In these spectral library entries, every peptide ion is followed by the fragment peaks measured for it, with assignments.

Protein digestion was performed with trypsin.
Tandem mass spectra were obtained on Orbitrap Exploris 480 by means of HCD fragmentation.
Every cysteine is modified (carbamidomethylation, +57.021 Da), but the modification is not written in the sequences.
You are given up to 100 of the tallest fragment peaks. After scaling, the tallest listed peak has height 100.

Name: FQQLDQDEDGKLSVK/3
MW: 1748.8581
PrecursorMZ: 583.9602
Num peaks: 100
110.071 44
112.087 4
115.086 6
120.080 100 F immonium
127.086 4
129.066 8
129.102 43 y1-H2O
130.086 15 y1-NH3
136.075 28
141.102 6
143.117 21
147.076 4
147.112 29 y1
159.091 4
165.102 24
169.097 5
171.113 11
173.128 7
175.118 16
178.053 9
183.065 11
185.091 4
186.123 4
187.107 6
197.128 9
200.139 4
204.134 10
207.113 4
214.155 7
215.102 4
217.118 18
223.107 5
225.075 22
226.154 8
231.112 14
239.113 5
240.098 10
242.081 4
244.166 13
249.123 5
249.159 4
251.103 4
251.149 4
257.125 4
259.107 11 b2-NH3
266.161 8
272.172 5
276.134 18 b2
284.171 17
288.156 4
308.164 4
316.210 4 y6(2+)
333.177 5
333.212 5 y3
340.165 6
343.208 5
357.176 4 int QLD
387.164 4 b3-NH3
410.238 4
437.228 4
495.752 5 y9(2+)
542.782 6
551.273 9 y10-NH3(2+)
551.822 5
562.286 4
567.325 7
582.269 5
606.353 11
612.847 4
613.349 4
615.323 10
617.299 6 y11(2+)
620.350 10
622.398 5
631.412 9 y6
655.869 8
673.844 6 y12(2+)
679.322 9
728.863 13 y13-H2O(2+)
735.878 5
736.382 6
746.439 11 y7
765.379 4
767.882 7
768.378 8
793.391 18
825.393 15
856.424 6
864.461 4
875.480 4 y8
905.425 4
929.430 4
971.462 8
972.479 6
990.506 12 y9
996.418 4
1071.517 4
1101.541 4 y10-NH3
1102.645 5
1233.588 7 y11
Posterior probability: 0.99

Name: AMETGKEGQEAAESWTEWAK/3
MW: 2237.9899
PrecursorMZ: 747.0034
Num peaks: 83
116.856 3
120.081 4
127.086 95
129.102 21 y1-H2O
130.065 9
130.086 8 y1-NH3
138.836 3
143.081 6 int AA
147.112 14 y1
155.082 5
155.204 3
159.092 26 W immonium
173.092 7 int EA-CO
175.090 100 a2
175.119 3
178.053 4
185.092 3
186.124 13 int GK
189.244 3
195.112 4
200.139 7 y2-H2O
201.087 12 int EA
203.085 39 b2
218.150 13 y2
231.098 6 int ET
239.102 3
242.150 4
261.090 7 int ME
274.119 4 int SW
288.118 4 int ETG
332.127 7 b3
351.128 3
385.151 4
398.203 5
398.963 3
404.229 23 y3
412.181 3
416.214 6 int ETGK
417.176 5 int WTE
430.196 4
433.175 6 b4
466.710 6 b9(2+)
486.197 5
527.244 4
531.228 5 b10(2+)
533.270 14 y4
558.245 4
566.749 6 b11(2+)
572.269 4
601.293 6
613.903 3
629.290 4
634.319 25 y5
690.262 6
695.299 4
712.328 6
714.343 3
730.337 15
789.332 5
801.374 8
820.396 26 y6
859.381 7
889.412 5 y7-H2O
903.920 9 y16(2+)
907.428 47 y7
912.404 6
930.413 8
932.409 7 b9
945.435 6 y17-H2O(2+)
954.442 22 y17(2+)
1000.947 5
1001.453 11
1009.954 15 y18-H2O(2+)
1018.961 19 y18(2+)
1036.470 29 y8
1061.457 9 b10
1107.507 35 y9
1132.485 5 b11
1178.548 15 y10
1307.590 9 y11
1492.672 8 y13
1617.651 3
1621.700 4 y14
Posterior probability: 0.99

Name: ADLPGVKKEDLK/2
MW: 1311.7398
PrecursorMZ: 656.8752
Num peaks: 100
110.071 9
112.624 2
119.081 2
129.102 33 y1-H2O
130.086 10 y1-NH3
141.065 2
144.065 2
147.112 22 y1
155.081 6 int PG
159.076 3 a2
175.119 8
187.071 12 b2
201.123 2
209.092 4
212.103 5
225.098 2
226.118 4
226.154 2
227.102 6
230.113 14
235.119 3
241.082 2
242.186 5 y2-H2O
244.129 4
254.150 6 int PGV
260.197 45 y2
262.139 2
272.160 2 a3
300.155 8 b3
337.150 7
354.165 2
355.161 7 int KED-H2O
373.171 6 int KED
375.224 3 y3
382.244 5 int PGVK
434.249 7
434.894 2
443.257 2
454.229 2 b5
458.776 4 y8(2+)
467.245 2
472.239 2
498.297 14 y9-H2O(2+)
499.594 5
499.928 3
501.269 3 int KKED
504.265 4 y4
507.302 100 y9(2+)
510.339 3 int PGVKK
514.273 2
523.289 3
523.623 2
553.298 2 b6
554.839 5 y10-H2O(2+)
563.844 34 y10(2+)
566.303 2
566.638 2
583.306 3
609.653 3
614.350 4 y5-H2O
615.319 4
621.361 5 y11(2+)
626.837 2
632.361 9 y5
639.383 3 int PGVKKE
642.831 2
643.331 3
647.872 10 p-H2O(2+)
651.836 12
662.661 2
691.355 3
700.363 10
739.884 4
742.447 2 y6-H2O
748.888 34
752.376 5
754.408 23
760.455 13 y6
770.441 4
839.499 2
849.481 2
851.449 2
859.524 5 y7
867.492 26
882.437 2
885.504 4
898.535 2 y8-H2O
916.544 18 y8
938.535 3 b9
979.503 4
980.575 2
995.587 6 y9-H2O
1013.597 66 y9
1053.556 25 b10
1078.574 4
1126.682 2 y10
1165.605 6
1166.632 7 b11
1184.657 2
1302.665 3
Posterior probability: 0.99